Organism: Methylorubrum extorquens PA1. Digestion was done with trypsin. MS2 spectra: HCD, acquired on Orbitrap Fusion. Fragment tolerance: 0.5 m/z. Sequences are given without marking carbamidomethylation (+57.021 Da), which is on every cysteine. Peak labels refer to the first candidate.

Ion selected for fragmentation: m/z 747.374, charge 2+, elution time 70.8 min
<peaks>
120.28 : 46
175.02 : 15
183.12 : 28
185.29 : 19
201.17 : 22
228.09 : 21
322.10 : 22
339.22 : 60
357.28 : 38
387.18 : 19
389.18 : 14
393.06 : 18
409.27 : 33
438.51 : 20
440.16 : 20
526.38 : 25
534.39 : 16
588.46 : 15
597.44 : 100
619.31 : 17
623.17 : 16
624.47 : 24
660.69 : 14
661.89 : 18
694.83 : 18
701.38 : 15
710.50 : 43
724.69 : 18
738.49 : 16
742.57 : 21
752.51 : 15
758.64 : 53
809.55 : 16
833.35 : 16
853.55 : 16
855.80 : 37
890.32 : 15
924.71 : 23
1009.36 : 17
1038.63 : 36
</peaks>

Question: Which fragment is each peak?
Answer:
m/z 409.27: y3
m/z 597.44: y5
m/z 710.50: y6
m/z 809.55: y7
m/z 924.71: y8
m/z 1038.63: y9
m/z 357.28: b3
m/z 624.47: y11-H2O++
m/z 339.22: b3-H2O
m/z 201.17: a2
m/z 738.49: prec-H2O++

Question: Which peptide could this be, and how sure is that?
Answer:
#1 EVQVNDVIGMAYR: 99%

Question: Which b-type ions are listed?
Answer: b3.